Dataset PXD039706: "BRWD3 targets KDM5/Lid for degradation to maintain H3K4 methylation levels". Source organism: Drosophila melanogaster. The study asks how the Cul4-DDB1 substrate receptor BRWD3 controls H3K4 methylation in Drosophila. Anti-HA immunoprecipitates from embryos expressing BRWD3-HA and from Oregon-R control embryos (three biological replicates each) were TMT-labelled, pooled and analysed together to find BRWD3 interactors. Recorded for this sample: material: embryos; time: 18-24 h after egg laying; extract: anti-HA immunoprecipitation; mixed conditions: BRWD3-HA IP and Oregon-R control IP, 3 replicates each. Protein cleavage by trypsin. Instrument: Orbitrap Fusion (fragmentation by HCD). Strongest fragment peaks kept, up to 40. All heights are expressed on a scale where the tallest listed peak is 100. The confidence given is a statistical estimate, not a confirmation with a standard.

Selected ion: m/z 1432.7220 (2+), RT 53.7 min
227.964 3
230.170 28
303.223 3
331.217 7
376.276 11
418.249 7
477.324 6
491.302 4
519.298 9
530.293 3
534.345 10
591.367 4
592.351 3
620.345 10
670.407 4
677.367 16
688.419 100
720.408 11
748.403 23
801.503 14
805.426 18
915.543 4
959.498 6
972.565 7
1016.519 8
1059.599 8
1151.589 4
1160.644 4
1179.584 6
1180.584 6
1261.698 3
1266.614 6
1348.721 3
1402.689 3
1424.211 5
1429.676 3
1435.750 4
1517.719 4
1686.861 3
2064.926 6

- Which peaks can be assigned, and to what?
  230.170: intact tag
303.223: a1
331.217: b1
376.276: y1
418.249: b2
477.324: y2
491.302: a3
519.298: b3
534.345: y3
591.367: y4
592.351: a4
620.345: b4
670.407: y5-H2O
677.367: b5
688.419: y5
720.408: a6
748.403: b6
801.503: y6
805.426: b7
915.543: y7
959.498: b9
972.565: y8
1016.519: b10
1059.599: y9
1151.589: a11
1160.644: y10
1179.584: b11
1180.584: b11 isotope
1261.698: y11
1266.614: b12
1348.721: y12
1424.211: p-NH3++
1429.676: b13
1435.750: y13

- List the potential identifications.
  [TMT6plex]-TSTTGAGPGGYSYSSTTSGNLPGGTK[TMT6plex] (confidence 99%)

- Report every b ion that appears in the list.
  b1, b2, b3, b4, b5, b6, b7, b9, b10, b11, b12 and b13.